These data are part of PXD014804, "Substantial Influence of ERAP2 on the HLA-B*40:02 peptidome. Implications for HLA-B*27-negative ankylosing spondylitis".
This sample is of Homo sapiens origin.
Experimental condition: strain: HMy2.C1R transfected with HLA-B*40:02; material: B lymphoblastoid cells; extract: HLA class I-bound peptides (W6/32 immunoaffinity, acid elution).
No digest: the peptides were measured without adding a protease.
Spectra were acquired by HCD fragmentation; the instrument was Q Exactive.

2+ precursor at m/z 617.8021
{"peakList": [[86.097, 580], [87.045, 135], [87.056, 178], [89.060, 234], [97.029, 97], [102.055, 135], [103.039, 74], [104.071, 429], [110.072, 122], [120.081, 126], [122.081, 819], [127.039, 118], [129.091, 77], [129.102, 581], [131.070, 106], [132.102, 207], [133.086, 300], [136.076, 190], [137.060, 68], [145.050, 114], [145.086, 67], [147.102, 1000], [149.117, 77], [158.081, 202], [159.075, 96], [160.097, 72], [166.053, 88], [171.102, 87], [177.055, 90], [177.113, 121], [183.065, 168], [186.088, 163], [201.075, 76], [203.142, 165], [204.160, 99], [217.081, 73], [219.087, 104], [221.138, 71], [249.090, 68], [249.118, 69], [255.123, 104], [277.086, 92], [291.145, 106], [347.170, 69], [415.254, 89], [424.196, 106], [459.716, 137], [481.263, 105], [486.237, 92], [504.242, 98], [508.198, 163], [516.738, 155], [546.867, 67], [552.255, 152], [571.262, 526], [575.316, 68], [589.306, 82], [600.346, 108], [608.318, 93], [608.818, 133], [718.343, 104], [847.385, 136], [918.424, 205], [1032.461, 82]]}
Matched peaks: 132.102 = y1, 203.142 = y2, 277.086 = b2, 589.306 = b5, 718.343 = b6, 847.385 = b7, 424.196 = b7^2, 918.424 = b8, 459.716 = b8^2, 1032.461 = b9, 516.738 = b9^2, 552.255 = b10^2, 249.090 = a2, 86.097 = imm(L/I), 87.056 = imm(N), 102.055 = imm(E)
Interpretation: M(+15.99)EKALEEANAL
Probability: 0.99
Elemental formula: C51H87N13O20S
Calculated monoisotopic mass: 1233.5911 Da
Precursor mass error: -1.2 ppm
Explained intensity: 24%
Bonds covered: 7 of 10
Source protein: Serine/threonine-protein kinase 17A (STK17A, Q9UEE5)
Protein positions: 333-343
Organism: Homo sapiens
Measured neutral mass: 1233.590 Da
Stretches of unproven order: M1-E2, K3-L5